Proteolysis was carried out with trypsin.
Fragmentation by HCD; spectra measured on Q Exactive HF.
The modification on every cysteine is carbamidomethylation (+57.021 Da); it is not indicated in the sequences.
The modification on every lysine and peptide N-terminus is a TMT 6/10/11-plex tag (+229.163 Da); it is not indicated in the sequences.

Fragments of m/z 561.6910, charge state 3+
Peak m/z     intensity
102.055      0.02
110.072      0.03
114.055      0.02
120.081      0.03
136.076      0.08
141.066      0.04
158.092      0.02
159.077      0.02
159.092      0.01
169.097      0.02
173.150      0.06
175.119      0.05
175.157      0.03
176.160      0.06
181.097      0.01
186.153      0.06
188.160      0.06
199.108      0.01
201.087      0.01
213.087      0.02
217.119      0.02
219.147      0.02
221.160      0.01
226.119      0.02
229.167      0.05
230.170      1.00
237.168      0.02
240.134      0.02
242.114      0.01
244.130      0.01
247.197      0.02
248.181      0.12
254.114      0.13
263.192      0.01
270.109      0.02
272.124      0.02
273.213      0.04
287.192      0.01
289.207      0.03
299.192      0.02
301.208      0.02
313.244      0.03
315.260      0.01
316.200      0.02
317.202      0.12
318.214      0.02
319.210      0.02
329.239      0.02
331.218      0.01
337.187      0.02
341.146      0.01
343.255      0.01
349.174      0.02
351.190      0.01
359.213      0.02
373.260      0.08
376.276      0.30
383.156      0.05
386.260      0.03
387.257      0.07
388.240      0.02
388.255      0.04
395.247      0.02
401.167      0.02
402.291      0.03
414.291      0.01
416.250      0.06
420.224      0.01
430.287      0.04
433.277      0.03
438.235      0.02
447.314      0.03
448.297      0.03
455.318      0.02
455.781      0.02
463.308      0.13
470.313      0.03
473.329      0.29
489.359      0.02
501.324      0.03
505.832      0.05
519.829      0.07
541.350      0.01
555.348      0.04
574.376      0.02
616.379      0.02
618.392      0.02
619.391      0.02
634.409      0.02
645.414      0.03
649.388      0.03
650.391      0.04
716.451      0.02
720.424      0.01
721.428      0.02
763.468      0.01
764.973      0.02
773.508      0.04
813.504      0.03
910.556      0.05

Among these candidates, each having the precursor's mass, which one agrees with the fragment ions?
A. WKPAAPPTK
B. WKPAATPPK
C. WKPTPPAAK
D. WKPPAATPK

The answer is D.

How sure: 0.99
Fragment annotation: 159.092 = imm(W); 226.119 = internal AAT-18; 230.170 = intact tag; 237.168 = y2(2+); 240.134 = internal PAA; 244.130 = internal AAT; 337.187 = internal PPAA; 376.276 = y1; 387.257 = b2(2+); 388.255 = a1; 416.250 = b1; 438.235 = internal PPAAT; 455.318 = y2-18; 455.781 = y7(2+); 473.329 = y2; 519.829 = b5(2+); 555.348 = b6(2+); 574.376 = y3; 634.409 = y8(2+); 645.414 = y4; 716.451 = y5; 773.508 = b2; 813.504 = y6; 910.556 = y7